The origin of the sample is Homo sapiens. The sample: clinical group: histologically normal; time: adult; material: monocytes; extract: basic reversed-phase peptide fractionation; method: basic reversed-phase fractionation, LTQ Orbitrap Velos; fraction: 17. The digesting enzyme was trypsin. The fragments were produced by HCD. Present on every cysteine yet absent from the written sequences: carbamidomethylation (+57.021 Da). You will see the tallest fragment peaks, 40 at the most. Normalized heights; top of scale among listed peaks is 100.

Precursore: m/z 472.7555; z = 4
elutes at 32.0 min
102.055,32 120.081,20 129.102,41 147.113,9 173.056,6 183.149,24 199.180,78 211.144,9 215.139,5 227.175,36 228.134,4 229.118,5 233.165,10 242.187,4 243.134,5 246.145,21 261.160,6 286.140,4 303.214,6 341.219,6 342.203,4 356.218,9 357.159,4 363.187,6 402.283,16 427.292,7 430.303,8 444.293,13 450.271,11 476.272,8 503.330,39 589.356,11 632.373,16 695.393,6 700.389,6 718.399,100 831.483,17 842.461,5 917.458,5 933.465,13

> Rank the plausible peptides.
PIKPMQFLGDEETVRK (0.99)

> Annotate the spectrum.
- imm. E, 102.06
- imm. F, 120.08
- y1-H2O, 129.10
- y1, 147.11
- a2, 183.15
- b2, 211.14
- int. LGD, 286.14
- y2, 303.21
- int. PMQ, 357.16
- y3, 402.28
- y4, 503.33
- y5, 632.37
- b6, 695.39
- b7, 842.46
- y8, 933.47

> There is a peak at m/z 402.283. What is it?
The peak at m/z 402.283 is assigned to y3, which represents the last 3 residues (VRK), charge 1+.

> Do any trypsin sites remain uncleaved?
Missed after R15; count 1.

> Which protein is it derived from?
Phosphoglycerate mutase 1 (PGAM1, P18669), residues 226 to 241.

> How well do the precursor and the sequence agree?
Theory gives m/z 472.7554; the error is then +0.3 ppm.